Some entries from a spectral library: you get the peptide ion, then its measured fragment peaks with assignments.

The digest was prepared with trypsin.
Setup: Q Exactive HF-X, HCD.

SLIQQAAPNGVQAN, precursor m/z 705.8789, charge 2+
101.073, 230 [imm(Q)]
110.073, 170
115.088, 185
120.083, 100
129.104, 83
133.063, 287 [y1]
136.078, 141
173.130, 108 [a2]
175.121, 79
187.074, 120 [y2-NH3]
200.105, 101
201.126, 220 [b2]
204.101, 218 [y2]
204.136, 105
216.100, 89
219.083, 89
223.158, 204
226.121, 231
242.153, 125
251.153, 258
257.129, 97
269.129, 78 [int PNG]
311.140, 70
314.150, 174 [y3-H2O]
314.212, 71 [b3]
315.131, 74 [y3-NH3]
317.222, 87
319.178, 210
323.176, 81
325.191, 73
332.161, 153 [y3]
361.708, 108
368.197, 104 [int QAAP]
370.217, 118
374.245, 179
380.214, 78
389.191, 174
398.223, 111
417.225, 68
418.249, 120
438.279, 95
474.281, 85
487.330, 206
496.258, 140 [int PNGVQ]
502.277, 71
511.313, 146
567.297, 160 [int PNGVQA]
581.312, 280
623.366, 73
625.354, 599
641.407, 999
682.323, 85 [y7-NH3]
696.339, 223
699.351, 389 [y7]
712.407, 161 [b7]
770.389, 111 [y8]
824.398, 166 [y9-NH3]
850.469, 96
925.450, 292
980.523, 69 [b10]
1039.550, 121
1054.494, 200
1182.553, 85
1269.589, 215
Reliability: 99%

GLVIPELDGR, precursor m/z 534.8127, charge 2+
104.055, 17
120.082, 19
136.078, 17
143.120, 126 [a2]
171.115, 251 [b2]
175.121, 25 [y1]
185.167, 66 [int LV-CO]
199.111, 13 [int PE-CO]
213.163, 19 [int LV]
225.163, 140
227.105, 30 [int PE]
232.143, 195 [y2]
263.111, 11
270.184, 612 [b3]
286.144, 10 [int LDG]
307.138, 11
340.191, 13 [int IPE]
343.681, 229 [y6(2+)]
347.171, 14 [y3]
355.275, 30 [a4]
383.218, 10
383.271, 24 [b4]
400.224, 26 [y7(2+)]
455.219, 20 [int PELD]
460.257, 69 [y4]
546.287, 12
589.301, 41 [y5]
626.322, 12
668.343, 13 [y6-H2O]
669.330, 25 [y6-NH3]
686.355, 999 [y6]
693.356, 14
799.441, 139 [y7]
898.510, 53 [y8]
921.471, 11
922.468, 14
Reliability: 99%

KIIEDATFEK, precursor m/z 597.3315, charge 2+
101.109, 60 [a1]
102.056, 24 [imm(E)]
105.827, 24
120.083, 72 [imm(F)]
129.104, 999 [y1-H2O]
130.067, 44
130.088, 71 [y1-NH3]
131.120, 29
136.078, 66
147.115, 161 [y1]
157.099, 25
171.115, 32
173.131, 22
186.090, 25
197.167, 197
199.184, 29
201.125, 31
211.148, 22
214.194, 37 [a2]
218.153, 28
224.178, 41 [b2-H2O]
225.162, 51 [b2-NH3]
240.137, 28
242.154, 37
242.190, 95 [b2]
246.127, 55
257.095, 102
258.149, 46 [y2-H2O]
274.122, 82
276.159, 59 [y2]
285.160, 35
300.944, 56
337.264, 27 [b3-H2O]
345.160, 28
355.274, 41 [b3]
423.230, 62 [y3]
484.249, 39
503.736, 55
524.278, 51 [y4]
552.274, 35
588.319, 27
588.819, 111 [prec-NH3(2+)]
595.319, 93 [y5]
648.370, 28
677.314, 36
710.344, 94 [y6]
719.403, 48
771.432, 35 [b7]
772.411, 22
805.880, 22
806.371, 29
821.378, 29 [y7-H2O]
839.388, 189 [y7]
848.446, 48
889.416, 22
901.470, 22 [b8-NH3]
918.513, 31 [b8]
919.486, 134
934.464, 29 [y8-H2O]
952.474, 604 [y8]
961.507, 22
1047.547, 45 [b9]
1065.561, 224 [y9]
1080.545, 23
Reliability: 99%